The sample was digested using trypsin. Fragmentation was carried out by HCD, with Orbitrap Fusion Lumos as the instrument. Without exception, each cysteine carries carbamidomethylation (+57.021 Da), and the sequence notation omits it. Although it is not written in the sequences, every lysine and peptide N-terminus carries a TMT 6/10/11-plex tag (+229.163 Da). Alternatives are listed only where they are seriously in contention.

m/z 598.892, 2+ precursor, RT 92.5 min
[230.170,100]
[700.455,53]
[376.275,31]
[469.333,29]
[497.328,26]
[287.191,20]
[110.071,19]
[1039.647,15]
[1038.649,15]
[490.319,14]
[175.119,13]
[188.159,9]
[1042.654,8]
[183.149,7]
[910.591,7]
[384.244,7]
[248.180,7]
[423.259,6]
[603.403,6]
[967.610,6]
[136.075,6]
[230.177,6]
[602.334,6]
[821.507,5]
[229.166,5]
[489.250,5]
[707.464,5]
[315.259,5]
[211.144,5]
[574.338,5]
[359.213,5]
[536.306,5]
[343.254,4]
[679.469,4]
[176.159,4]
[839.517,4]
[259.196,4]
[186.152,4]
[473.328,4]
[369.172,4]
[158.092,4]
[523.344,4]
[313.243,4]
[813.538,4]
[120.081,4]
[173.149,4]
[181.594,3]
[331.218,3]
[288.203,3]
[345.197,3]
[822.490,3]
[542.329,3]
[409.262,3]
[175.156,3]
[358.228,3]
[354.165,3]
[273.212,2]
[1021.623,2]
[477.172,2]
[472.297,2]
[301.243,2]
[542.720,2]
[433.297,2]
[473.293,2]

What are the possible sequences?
{"GPLPLNK": 0.99}

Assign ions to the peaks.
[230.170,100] [whole tag]
[700.455,53] [y4]
[376.275,31] [y1]
[469.333,29] [a3]
[497.328,26] [b3]
[287.191,20] [b1]
[110.071,19] [?]
[1039.647,15] [?]
[1038.649,15] [?]
[490.319,14] [y2]
[175.119,13] [?]
[188.159,9] [?]
[1042.654,8] [?]
[183.149,7] [?]
[910.591,7] [y6]
[384.244,7] [b2]
[248.180,7] [?]
[423.259,6] [?]
[603.403,6] [y3]
[967.610,6] [?]
[136.075,6] [?]
[230.177,6] [?]
[602.334,6] [?]
[821.507,5] [b6]
[229.166,5] [?]
[489.250,5] [?]
[707.464,5] [b5]
[315.259,5] [?]
[211.144,5] [?]
[574.338,5] [?]
[359.213,5] [?]
[536.306,5] [?]
[343.254,4] [?]
[679.469,4] [a5]
[176.159,4] [?]
[839.517,4] [?]
[259.196,4] [a1]
[186.152,4] [?]
[473.328,4] [?]
[369.172,4] [?]
[158.092,4] [?]
[523.344,4] [?]
[313.243,4] [?]
[813.538,4] [y5]
[120.081,4] [?]
[173.149,4] [?]
[181.594,3] [?]
[331.218,3] [?]
[288.203,3] [?]
[345.197,3] [?]
[822.490,3] [?]
[542.329,3] [?]
[409.262,3] [?]
[175.156,3] [?]
[358.228,3] [?]
[354.165,3] [?]
[273.212,2] [?]
[1021.623,2] [?]
[477.172,2] [?]
[472.297,2] [?]
[301.243,2] [?]
[542.720,2] [?]
[433.297,2] [?]
[473.293,2] [y2-NH3]

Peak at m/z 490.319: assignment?
Ion: y2. m/z: 490.319. Corresponds to the last 2 residues (NK), charge 1+.

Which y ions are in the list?
y1, y2, y3, y4, y5 and y6.

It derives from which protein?
TP53-binding protein 1 (TP53BP1, A0A0B8RZZ3), residues 1714 to 1720.